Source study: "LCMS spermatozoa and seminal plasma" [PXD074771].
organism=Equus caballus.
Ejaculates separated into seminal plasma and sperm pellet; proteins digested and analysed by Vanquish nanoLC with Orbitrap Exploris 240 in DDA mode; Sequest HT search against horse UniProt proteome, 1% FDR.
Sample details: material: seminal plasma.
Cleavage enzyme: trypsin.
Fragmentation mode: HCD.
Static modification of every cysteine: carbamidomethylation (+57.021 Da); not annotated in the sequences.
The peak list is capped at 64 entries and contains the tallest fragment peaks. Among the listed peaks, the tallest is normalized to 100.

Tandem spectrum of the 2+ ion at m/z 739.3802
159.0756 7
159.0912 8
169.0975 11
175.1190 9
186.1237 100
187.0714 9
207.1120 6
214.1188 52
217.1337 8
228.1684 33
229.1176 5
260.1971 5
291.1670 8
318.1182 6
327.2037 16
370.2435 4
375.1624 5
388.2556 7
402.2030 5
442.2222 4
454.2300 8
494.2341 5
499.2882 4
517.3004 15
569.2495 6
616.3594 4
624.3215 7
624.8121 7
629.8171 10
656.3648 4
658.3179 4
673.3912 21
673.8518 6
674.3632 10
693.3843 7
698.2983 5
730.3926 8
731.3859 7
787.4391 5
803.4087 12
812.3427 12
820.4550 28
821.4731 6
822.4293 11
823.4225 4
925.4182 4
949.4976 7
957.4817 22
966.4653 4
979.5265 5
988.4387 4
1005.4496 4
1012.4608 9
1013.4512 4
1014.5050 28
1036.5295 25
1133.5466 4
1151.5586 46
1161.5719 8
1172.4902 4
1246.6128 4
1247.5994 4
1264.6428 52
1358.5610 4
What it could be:
1. NVLDSEFGVEQLK	very high
Theoretical neutral mass: 1476.7460 Da
Mass error: -0.1 ppm
Matched intensity: 53%
From protein: 1-alkyl-2-acetylglycerophosphocholine esterase (PLA2G7, A0A9L0S6X4)
Residues: 316-328
Organism: Equus caballus
Order taken from the database: N1-V2, L12-K13
Annotated peaks:
186.1237: a2
214.1188: b2
229.1176: LD internal
260.1971: y2
327.2037: b3
370.2435: y3-H2O
388.2556: y3
499.2882: y4-H2O
517.3004: y4
616.3594: y5
656.3648: y6-NH3
673.3912: y6
673.8518: y12-NH3^2+
820.4550: y7
949.4976: y8
1036.5295: y9
1133.5466: y10-H2O
1151.5586: y10
1264.6428: y11
Apparently also in the isolation window: YGPFGPEMTNPLR, charge 2, m/z 739.86; its peaks: y1 175.1190, y6 731.3859, y8 957.4817, y9 1014.5050, y10 1161.5719